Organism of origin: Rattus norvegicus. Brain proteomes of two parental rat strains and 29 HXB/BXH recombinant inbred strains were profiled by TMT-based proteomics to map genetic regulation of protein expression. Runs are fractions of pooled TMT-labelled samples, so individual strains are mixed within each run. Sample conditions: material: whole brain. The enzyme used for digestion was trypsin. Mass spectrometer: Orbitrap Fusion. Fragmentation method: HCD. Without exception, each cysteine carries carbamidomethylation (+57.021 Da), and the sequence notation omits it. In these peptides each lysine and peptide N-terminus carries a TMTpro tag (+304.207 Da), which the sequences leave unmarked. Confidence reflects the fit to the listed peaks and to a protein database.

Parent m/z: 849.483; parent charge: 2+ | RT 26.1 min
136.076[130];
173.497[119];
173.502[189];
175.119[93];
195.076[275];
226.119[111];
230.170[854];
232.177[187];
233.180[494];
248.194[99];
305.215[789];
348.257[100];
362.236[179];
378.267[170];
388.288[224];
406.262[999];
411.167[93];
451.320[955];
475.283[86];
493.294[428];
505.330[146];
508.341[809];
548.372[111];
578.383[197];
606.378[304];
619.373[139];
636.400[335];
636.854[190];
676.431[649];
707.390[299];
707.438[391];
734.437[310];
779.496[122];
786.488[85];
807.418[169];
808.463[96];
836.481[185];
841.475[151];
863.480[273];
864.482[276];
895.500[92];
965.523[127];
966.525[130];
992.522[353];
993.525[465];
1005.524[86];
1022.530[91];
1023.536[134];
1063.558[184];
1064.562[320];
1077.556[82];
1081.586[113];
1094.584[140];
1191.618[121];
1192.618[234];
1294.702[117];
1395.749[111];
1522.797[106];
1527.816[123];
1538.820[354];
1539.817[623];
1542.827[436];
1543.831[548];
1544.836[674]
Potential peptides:
#1 TVSDVSEPQK (strong, 95%)
Mods: only the fixed ones; Elemental formula: C61[13C]14H126N14[15N]4O25; Monoisotopic mass: 1696.9493 Da; Backbone bonds with an ion: 5 of 9; Observed mass: 1696.951 Da; Order not fixed by the main ion series: S3-D4, V5-E7, P8-Q9
Explained peaks:
- y1, 451.320
- y3, 676.431
- b1, 406.262
- b2, 505.330
- b4, 707.390
- b7, 1022.530
- a1, 378.267
- whole tag, 305.215